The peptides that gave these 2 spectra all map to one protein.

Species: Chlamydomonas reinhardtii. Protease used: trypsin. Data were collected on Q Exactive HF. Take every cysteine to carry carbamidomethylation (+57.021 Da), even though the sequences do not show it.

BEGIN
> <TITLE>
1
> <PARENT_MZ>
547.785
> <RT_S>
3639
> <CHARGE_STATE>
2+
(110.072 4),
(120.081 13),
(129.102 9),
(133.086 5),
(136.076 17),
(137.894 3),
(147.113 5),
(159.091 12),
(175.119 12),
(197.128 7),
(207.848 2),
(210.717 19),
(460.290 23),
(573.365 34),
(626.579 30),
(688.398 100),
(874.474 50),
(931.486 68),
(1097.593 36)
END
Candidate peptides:
- YGWDLLATR (almost certain, 99%)
Fragment annotation:
- 688.398: y6+
- 931.486: y8+
- 874.474: y7+
- 573.365: y5+
- 460.290: y4+
- 136.076: imm. Y
- 175.119: y1+
- 159.091: imm. W

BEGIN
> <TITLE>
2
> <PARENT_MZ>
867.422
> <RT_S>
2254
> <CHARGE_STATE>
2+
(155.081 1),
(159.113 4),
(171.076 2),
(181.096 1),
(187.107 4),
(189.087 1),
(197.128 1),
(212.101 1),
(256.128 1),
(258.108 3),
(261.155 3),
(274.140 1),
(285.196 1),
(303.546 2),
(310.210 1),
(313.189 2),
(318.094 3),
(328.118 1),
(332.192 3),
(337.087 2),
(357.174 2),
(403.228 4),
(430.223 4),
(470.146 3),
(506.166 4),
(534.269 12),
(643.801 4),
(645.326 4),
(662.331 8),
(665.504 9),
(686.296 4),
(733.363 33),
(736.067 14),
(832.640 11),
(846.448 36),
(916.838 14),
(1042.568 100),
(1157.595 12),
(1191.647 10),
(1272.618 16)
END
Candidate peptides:
- SVSTSDDPVLAQMAAGGK (almost certain, 99%)
Fragment annotation:
- 1042.568: y11+
- 846.448: y9+
- 733.363: y8+
- 1272.618: y13+
- 534.269: y6+
- 1157.595: y12+
- 662.331: y7+
- 403.228: y5+
- 159.113: a2+
- 187.107: b2+
- 332.192: y4+
- 318.094: SDD internal
- 261.155: y3+
- 357.174: b4-H2O+
- 171.076: ST-H2O internal
- 189.087: ST internal
- 310.210: PVL internal
- 256.128: b3-H2O+
- 274.140: b3+
- 197.128: PV internal

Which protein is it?
Eukaryotic translation initiation factor 3 subunit 7 (CHLRE_05g242300v5, A0A2K3DSI2).

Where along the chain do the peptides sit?
SVSTSDDPVLAQMAAGGK (215-232), YGWDLLATR (253-261).

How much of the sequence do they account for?
Covered residues: 27/567 (5%).